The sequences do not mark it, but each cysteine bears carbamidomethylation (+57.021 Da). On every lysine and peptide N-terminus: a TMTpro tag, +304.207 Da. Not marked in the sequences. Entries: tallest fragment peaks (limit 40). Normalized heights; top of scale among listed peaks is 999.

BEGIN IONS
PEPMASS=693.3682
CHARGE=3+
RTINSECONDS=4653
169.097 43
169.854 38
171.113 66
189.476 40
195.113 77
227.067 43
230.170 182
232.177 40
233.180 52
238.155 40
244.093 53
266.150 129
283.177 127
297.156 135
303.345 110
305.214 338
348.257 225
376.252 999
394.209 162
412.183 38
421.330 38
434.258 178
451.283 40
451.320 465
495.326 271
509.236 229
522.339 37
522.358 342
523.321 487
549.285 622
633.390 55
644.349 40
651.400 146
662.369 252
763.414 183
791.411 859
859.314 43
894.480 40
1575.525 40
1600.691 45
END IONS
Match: EDLEPPAQDQEAK
Chance of being right: 99%
Other possibilities: none found
Formula: C77[13C]14H146N18[15N]4O32
Monoisotopic mass: 2077.0825 Da
Mass error: +0.1 ppm
Matched intensity: 60%
Backbone bonds with an ion: 8 of 12
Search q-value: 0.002
Source protein: Gamma-synuclein (Sncg, Q63544)
Precursor neutral mass: 2077.083 Da
Order taken from the database: P5-Q8, D9-Q10
Matched peaks: y1 451.32; y2 522.36; y3 651.40; y5 894.48; y9 2+ 644.35; b1 434.26; b2 549.29; b3 662.37; b4 791.41; y3-H2O 633.39; a4 763.41; internal PA 169.10; internal PP 195.11; internal QD 244.09; internal PPA 266.15; internal PAQ 297.16; internal PPAQ 394.21; internal PAQD 412.18; internal PPAQD 509.24; tag ion 305.21

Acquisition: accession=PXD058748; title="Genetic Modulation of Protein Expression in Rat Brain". The sample was sourced from Rattus norvegicus. Sample details: material: whole brain. The digestion used trypsin. The instrument in this experiment was Orbitrap Fusion; ions were fragmented by HCD.